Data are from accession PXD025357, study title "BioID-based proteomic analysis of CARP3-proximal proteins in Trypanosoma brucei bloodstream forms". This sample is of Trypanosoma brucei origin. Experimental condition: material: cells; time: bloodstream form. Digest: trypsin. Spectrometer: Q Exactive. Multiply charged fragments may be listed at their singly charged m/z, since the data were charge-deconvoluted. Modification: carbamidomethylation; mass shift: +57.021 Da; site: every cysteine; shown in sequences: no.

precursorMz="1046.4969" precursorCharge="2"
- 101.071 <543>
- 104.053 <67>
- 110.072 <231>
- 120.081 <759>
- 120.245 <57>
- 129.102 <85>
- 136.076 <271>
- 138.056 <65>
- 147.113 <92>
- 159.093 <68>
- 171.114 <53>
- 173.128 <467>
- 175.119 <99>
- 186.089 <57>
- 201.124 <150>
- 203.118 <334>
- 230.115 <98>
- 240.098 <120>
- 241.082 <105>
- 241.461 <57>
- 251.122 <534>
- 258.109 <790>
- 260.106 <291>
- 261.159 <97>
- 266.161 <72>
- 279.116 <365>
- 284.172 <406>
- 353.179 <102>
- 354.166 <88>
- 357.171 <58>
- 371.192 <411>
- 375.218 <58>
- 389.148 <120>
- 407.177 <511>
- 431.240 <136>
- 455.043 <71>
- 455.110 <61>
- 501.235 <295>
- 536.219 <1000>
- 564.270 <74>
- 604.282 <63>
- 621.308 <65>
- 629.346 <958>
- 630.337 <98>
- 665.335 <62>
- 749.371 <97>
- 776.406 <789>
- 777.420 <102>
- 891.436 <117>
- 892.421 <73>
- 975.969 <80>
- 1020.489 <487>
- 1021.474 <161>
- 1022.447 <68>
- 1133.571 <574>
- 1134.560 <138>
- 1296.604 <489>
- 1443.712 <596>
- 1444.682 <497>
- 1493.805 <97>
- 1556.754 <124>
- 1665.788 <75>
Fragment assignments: 536.219 is b4+, 629.346 is y5+, 258.109 is QE internal, 776.406 is y6+, 120.081 is Imm-F, 1443.712 is y11+, 1133.571 is y9+, 101.071 is Imm-Q, 251.122 is a2+, 407.177 is b3+, 1296.604 is y10+, 1020.489 is y8+, 371.192 is QEI internal, 284.172 is y2+, 279.116 is b2+, 260.106 is MQ internal, 136.076 is Imm-Y, 110.072 is Imm-H, 431.240 is y3+, 1556.754 is y12+, 240.098 is QE-H2O internal, 389.148 is MQE internal, 891.436 is y7+, 353.179 is QEI-H2O internal, 230.115 is QE-CO internal, 261.159 is IF internal, 147.113 is y1+, 129.102 is y1-H2O+, 266.161 is y2-H2O+, 104.053 is Imm-M
Top candidate: FMQEIFYIEDFPTFHK (prob. 0.99)
PTMs: none
Elemental formula: C102H138N20O26S
Monoisotopic mass: 2090.9812 Da
Error: -0.9 ppm
Intensity explained: 74%
Bond coverage: 13 of 15
From protein: Cilia- and flagella-associated protein 36 (Tb10.70.1130, Q38B23)
Position in protein: 94-109
Precursor neutral mass: 2090.979 Da
Stretches of unproven order: F1-M2, P12-T13